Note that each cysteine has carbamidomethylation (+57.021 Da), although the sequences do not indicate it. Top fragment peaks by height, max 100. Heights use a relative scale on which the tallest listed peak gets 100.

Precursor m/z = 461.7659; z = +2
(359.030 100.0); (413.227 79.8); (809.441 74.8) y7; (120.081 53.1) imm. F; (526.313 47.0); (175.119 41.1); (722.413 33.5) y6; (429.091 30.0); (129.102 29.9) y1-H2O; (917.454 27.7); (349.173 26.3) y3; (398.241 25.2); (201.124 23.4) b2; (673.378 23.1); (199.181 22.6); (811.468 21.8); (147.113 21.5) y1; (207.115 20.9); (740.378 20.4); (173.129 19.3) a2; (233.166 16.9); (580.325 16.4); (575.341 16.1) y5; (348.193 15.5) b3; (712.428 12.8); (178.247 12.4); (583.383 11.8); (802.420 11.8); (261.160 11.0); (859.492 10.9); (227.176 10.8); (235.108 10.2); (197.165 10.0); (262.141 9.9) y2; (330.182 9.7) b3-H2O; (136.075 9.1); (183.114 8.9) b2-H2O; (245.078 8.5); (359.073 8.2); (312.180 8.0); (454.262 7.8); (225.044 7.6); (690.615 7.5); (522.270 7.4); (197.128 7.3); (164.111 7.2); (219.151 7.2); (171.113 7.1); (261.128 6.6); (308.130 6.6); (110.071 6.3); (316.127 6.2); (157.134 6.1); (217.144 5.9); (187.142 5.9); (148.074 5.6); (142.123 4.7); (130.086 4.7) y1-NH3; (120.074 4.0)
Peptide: ISFLLSDK, 99%
Molecular formula: C43H71N9O13
Monoisotopic mass: 921.5171 Da
Matched intensity: 32%
Bond coverage: 6 of 7
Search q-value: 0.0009
Measured neutral mass: 921.517 Da
Residues the ladder does not order: none
Likely interfering peptide: KLLIDEFITHR [z=3] - y1 at 175.119, y2 at 312.180, y3 at 413.227, y4 at 526.313, b5 at 583.383, y5 at 673.378, b6 at 712.428, y6 at 802.420, b7 at 859.492, y7 at 917.454

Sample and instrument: The sample was taken from Caenorhabditis elegans. Sample conditions: material: whole body; genotype: wild type; treatment: Escherichia coli OP50 (control); time: 12 h post L4 (young adult); medium: peptone-free medium plates. Digestion enzyme: trypsin. Instrument: Orbitrap Fusion Lumos, HCD.